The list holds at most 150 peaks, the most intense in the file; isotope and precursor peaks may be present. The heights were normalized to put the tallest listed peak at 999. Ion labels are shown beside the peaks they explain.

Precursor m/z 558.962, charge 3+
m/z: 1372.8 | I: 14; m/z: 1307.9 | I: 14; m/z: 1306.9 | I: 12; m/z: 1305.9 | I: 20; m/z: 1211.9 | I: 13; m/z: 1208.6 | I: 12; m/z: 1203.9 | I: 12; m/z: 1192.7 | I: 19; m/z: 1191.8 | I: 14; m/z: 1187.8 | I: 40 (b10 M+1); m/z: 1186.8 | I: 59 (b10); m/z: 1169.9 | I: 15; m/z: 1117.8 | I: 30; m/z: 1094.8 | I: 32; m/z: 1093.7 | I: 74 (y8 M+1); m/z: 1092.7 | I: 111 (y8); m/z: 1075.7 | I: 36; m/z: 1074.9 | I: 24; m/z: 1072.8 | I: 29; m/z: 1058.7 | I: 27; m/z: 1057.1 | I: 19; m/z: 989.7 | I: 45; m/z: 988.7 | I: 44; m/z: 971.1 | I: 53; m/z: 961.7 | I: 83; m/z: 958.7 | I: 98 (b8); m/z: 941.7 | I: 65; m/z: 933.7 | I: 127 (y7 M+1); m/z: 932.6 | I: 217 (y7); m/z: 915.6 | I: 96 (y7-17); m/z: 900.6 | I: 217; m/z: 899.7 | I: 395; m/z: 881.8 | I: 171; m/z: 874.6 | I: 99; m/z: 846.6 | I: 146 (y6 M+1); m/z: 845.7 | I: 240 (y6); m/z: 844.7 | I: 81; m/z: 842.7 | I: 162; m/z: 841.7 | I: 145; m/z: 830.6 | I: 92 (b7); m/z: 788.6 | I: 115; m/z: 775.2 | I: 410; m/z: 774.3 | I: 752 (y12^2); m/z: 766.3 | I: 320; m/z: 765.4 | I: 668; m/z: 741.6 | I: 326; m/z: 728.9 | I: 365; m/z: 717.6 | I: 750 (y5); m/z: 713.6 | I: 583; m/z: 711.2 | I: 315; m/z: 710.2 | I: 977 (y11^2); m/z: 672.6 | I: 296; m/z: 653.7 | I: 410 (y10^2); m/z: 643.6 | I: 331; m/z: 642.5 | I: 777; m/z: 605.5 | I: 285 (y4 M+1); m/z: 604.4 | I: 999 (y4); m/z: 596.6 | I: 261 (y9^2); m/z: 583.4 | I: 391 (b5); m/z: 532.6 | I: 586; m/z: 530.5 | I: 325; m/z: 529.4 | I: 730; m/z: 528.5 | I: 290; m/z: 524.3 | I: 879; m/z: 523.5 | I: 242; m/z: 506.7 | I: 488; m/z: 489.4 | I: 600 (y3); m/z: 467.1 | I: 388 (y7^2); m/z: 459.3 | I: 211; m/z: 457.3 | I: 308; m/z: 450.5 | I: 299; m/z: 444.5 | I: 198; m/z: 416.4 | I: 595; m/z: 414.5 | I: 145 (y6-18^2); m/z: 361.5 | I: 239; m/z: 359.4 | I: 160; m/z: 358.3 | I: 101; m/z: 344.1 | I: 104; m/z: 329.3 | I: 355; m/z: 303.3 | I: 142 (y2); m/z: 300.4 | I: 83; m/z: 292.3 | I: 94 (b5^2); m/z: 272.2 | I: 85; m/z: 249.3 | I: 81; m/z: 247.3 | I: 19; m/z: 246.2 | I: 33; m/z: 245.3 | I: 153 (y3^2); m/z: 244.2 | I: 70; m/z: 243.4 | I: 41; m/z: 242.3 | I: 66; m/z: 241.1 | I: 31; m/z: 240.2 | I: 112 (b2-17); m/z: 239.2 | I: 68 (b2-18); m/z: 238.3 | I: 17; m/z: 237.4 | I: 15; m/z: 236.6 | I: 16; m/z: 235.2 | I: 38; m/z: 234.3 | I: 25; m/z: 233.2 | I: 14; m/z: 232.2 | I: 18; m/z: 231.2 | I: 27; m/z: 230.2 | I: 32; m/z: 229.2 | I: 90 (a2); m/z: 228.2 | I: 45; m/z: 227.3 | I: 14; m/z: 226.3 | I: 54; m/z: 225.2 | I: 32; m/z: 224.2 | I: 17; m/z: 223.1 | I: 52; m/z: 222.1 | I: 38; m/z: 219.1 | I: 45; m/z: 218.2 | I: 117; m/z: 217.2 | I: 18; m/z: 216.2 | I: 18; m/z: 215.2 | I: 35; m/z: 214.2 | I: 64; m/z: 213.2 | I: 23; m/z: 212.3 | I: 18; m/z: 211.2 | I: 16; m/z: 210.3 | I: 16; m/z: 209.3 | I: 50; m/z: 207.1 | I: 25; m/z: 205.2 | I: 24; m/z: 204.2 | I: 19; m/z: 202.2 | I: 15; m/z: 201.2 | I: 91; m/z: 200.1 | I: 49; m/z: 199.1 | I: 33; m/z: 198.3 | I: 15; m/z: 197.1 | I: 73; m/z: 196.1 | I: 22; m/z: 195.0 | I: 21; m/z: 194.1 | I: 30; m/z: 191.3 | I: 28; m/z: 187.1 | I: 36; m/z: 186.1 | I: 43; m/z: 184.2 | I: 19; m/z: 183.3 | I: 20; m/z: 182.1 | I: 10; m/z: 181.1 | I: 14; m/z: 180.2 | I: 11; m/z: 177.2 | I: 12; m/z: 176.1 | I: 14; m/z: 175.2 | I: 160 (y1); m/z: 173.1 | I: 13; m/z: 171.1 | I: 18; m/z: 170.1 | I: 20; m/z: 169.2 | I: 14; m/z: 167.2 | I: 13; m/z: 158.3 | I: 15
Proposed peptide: KQINVC[+57.0215]SQLDWKR
Confidence in the match: very strong, 99%
PTMs: carbamidomethylation on C6
Calculated monoisotopic mass: 1673.8672 Da
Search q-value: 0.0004
Protein's organism: Homo sapiens
Neutral mass: 1673.864 Da

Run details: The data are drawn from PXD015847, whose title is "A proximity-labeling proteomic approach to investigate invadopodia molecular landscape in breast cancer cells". Species sampled: Homo sapiens. The sample: strain: MDA-MB-231; material: cells; extract: avidin pulldown of biotinylated proteins. Cleavage enzyme: trypsin. Data acquired on LTQ Orbitrap Velos. The fragment scans are low resolution (about ±0.5 m/z).